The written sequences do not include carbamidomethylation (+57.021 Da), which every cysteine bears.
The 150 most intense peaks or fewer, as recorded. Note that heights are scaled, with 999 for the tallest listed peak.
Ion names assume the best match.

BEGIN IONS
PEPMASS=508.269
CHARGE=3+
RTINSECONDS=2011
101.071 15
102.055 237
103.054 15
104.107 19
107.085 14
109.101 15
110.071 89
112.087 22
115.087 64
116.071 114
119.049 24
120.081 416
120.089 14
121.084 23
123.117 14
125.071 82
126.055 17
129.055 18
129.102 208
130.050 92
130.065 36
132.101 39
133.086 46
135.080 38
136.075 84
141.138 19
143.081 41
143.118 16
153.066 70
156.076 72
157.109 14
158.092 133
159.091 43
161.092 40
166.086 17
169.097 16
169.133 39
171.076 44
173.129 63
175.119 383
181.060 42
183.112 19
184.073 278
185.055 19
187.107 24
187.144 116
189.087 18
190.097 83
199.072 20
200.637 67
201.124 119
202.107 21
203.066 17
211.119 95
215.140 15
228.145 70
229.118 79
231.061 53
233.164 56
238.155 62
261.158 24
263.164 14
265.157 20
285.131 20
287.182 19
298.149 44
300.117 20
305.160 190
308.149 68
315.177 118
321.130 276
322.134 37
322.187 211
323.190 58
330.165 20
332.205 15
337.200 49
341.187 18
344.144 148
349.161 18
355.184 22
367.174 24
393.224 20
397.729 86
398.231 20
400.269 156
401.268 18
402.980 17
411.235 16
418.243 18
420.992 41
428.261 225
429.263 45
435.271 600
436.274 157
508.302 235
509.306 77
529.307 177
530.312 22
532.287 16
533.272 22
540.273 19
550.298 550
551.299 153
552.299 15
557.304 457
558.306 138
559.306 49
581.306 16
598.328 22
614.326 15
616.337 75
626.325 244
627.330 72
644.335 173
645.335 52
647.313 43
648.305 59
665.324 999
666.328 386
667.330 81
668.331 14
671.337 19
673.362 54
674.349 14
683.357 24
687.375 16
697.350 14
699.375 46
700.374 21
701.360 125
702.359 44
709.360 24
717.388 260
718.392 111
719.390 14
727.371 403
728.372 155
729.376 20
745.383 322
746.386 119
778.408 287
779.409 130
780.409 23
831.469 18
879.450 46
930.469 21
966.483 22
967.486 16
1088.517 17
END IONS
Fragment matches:
175.12 y1 +R
322.19 y2 +F
435.27 y3 +L
550.30 y4 +D
665.32 y5 +D
778.41 y6 +L
879.45 y7 +T
966.48 y8 +S
228.15 b2 +AR
315.18 b3 +S
158.09 b3^2
428.26 b4 +I
557.30 b5 +E
644.34 b6 +S
745.38 b7 +T
1088.52 b10 +LDD
157.11 y1-H2O
305.16 y2-NH3
418.24 y3-NH3
532.29 y4-H2O
533.27 y4-NH3
647.31 y5-H2O
211.12 b2-NH3
298.15 b3-NH3
411.24 b4-NH3
540.27 b5-NH3
626.33 b6-H2O
727.37 b7-H2O
287.18 a3
400.27 a4
529.31 a5
616.34 a6
717.39 a7
161.09 internal ST-CO
171.08 internal ST-H2O
173.13 internal SI-CO
183.11 internal SI-H2O
187.14 internal TL-CO
189.09 internal ST
201.12 internal SI
203.07 internal DD-CO
215.14 internal TL
229.12 internal LD
231.06 internal DD
233.16 internal LF-CO
261.16 internal LF
330.17 internal SIE
344.14 internal LDD
102.06 imm(E)
112.09 imm(R-NH3)
120.08 imm(F)
121.08 imm(F) 13C
323.19 y2 13C
401.27 a4 13C
429.26 b4 13C
436.27 y3 13C
530.31 a5 13C
551.30 y4 13C
552.30 y4 13C2
558.31 b5 13C
559.31 b5 13C2
627.33 b6-H2O 13C
645.34 b6 13C
666.33 y5 13C
667.33 y5 13C2
668.33 y5 13C3
718.39 a7 13C
719.39 a7 13C2
728.37 b7-H2O 13C
729.38 b7-H2O 13C2
746.39 b7 13C
779.41 y6 13C
780.41 y6 13C2
967.49 y8 13C
Best hit: ARSIESTLDDLFR
Confidence: very strong
Mods: none; Explained intensity: 73%; Bonds covered: 11 of 12; From protein: Agrin (AGRN, O00468); Protein's organism: Homo sapiens; Observed mass: 1521.785 Da

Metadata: organism=Homo sapiens. Recorded for this sample: strain: EBV-transformed B-lymphoblastoid cell line; material: cells; medium: RPMI with 10% fetal calf serum; extract: HLA-DQ bound peptides, anti-DQ affinity purification and acid elution; method: nano-LC C18, Q Exactive data-dependent acquisition, positive mode. Tandem mass spectra were obtained by HCD.